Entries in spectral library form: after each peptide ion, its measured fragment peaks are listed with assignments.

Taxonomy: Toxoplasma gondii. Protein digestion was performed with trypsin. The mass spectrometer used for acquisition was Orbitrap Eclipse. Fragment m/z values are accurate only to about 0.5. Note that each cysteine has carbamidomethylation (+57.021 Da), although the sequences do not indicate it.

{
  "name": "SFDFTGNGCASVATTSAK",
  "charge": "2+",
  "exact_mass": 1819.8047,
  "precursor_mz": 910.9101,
  "ms2": [[120.1, 25, "immonium F"], [129.1, 15, "y1-18"], [130.0, 14], [136.1, 13], [147.2, 18, "y1"], [207.1, 52, "a2"], [235.1, 45, "b2"], [263.1, 27], [305.2, 26, "y3"], [350.2, 98, "b3"], [351.1, 17, "b3 isotope"], [406.3, 49, "y4"], [469.2, 14, "a4"], [497.3, 14, "b4"], [506.2, 14], [507.4, 43, "y5"], [533.4, 16], [578.4, 64, "y6"], [579.3, 20, "y6 isotope"], [580.4, 13], [598.3, 21, "b5"], [641.1, 13], [645.3, 22], [652.5, 13], [653.6, 13], [661.4, 21], [662.5, 16], [677.5, 27, "y7"], [716.2, 16], [717.3, 13], [719.3, 14], [745.3, 14], [764.5, 46, "y8"], [773.2, 13], [784.3, 22], [808.5, 14, "b8-18"], [835.6, 49, "y9"], [846.2, 14], [847.5, 13], [857.7, 13], [861.6, 19], [870.8, 38], [878.7, 17], [879.6, 15], [892.7, 17], [893.5, 19], [900.5, 16], [901.8, 52, "p-18^2"], [902.6, 49], [989.7, 17], [995.6, 26, "y10"], [1052.7, 88, "y11"], [1053.7, 13, "y11 isotope"], [1088.8, 21], [1142.8, 29], [1159.7, 14], [1166.8, 27, "y12"], [1167.7, 15, "y12 isotope"], [1206.8, 16], [1216.9, 14], [1223.7, 100, "y13"], [1224.7, 48, "y13 isotope"], [1324.8, 60, "y14"], [1325.8, 25, "y14 isotope"]]
}
P(correct): 0.99

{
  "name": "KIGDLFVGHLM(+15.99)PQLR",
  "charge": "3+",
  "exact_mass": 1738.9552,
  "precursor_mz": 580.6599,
  "ms2": [[110.0, 16, "immonium H"], [120.1, 12, "immonium F"], [129.1, 100], [130.1, 10], [136.1, 9], [169.2, 9], [175.1, 14, "y1"], [185.1, 11], [197.2, 28], [199.2, 13], [201.1, 10], [227.1, 9], [286.1, 18], [367.2, 17], [395.2, 15], [423.8, 9], [433.3, 11], [455.8, 19, "y7^2"], [462.4, 9], [470.5, 22], [484.4, 49, "y8^2 or b9^2"], [513.4, 43, "y4"], [514.3, 21], [531.7, 12], [532.3, 10], [534.0, 19, "y9^2"], [541.0, 17, "b10^2"], [549.2, 9], [553.6, 15], [559.6, 44], [563.5, 12], [569.3, 13], [575.1, 42, "p-18^3"], [576.0, 16], [583.1, 9], [596.4, 20], [597.4, 10], [607.4, 18, "y10^2"], [614.5, 11, "b11^2"], [627.0, 9], [632.4, 12], [633.5, 24], [660.4, 29, "y5"], [661.4, 9, "y5 isotope"], [663.9, 18, "y11^2"], [694.4, 11], [699.7, 10], [709.5, 21], [710.6, 9], [718.2, 63, "b13-18^2"], [750.1, 82, "y13^2"], [751.1, 9], [773.5, 27, "y6 or b7"], [774.7, 38, "b14-18^2"], [806.5, 29, "y14^2"], [807.2, 30], [813.7, 10], [830.6, 11, "b8"], [839.5, 14], [903.6, 23], [904.6, 14], [910.5, 10, "y7"], [967.6, 34, "y8 or b9"], [1066.7, 11, "y9"]]
}
P(correct): 0.99

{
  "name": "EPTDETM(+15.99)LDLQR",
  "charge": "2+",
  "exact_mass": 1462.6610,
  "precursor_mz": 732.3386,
  "ms2": [[102.1, 18, "a1"], [129.0, 26], [175.2, 34, "y1"], [181.1, 19], [183.2, 25], [199.1, 23, "a2"], [201.1, 62], [209.1, 31, "b2-18"], [211.1, 23], [217.1, 39], [245.1, 46], [261.2, 46], [303.2, 35, "y2"], [310.2, 18, "b3-18"], [326.2, 25], [328.1, 18, "b3"], [346.2, 30], [371.2, 18], [372.2, 36], [373.2, 19], [389.3, 34], [416.3, 62, "y3"], [425.3, 56, "b4-18"], [488.4, 28], [531.4, 84, "y4"], [532.4, 17, "y4 isotope"], [554.3, 34, "b5-18"], [585.5, 20], [602.4, 50], [619.4, 23, "y10^2"], [637.3, 39], [638.3, 17], [644.4, 61, "y5"], [645.4, 29, "y5 isotope"], [655.3, 20, "b6-18"], [667.8, 34, "y11^2"], [668.6, 20], [673.6, 19], [682.6, 29], [691.6, 33], [696.5, 40], [714.5, 47], [715.5, 43], [723.7, 28], [727.5, 35], [730.3, 22], [740.5, 19], [784.4, 20], [791.5, 63, "y6"], [792.6, 19, "y6 isotope"], [798.4, 20], [828.6, 41], [829.5, 22], [862.6, 36], [863.6, 19], [892.6, 100, "y7"], [893.6, 36, "y7 isotope"], [957.6, 21], [990.6, 20], [1021.6, 30, "y8"], [1072.7, 19], [1136.6, 21, "y9"], [1173.7, 19], [1237.8, 23, "y10"]]
}
P(correct): 0.99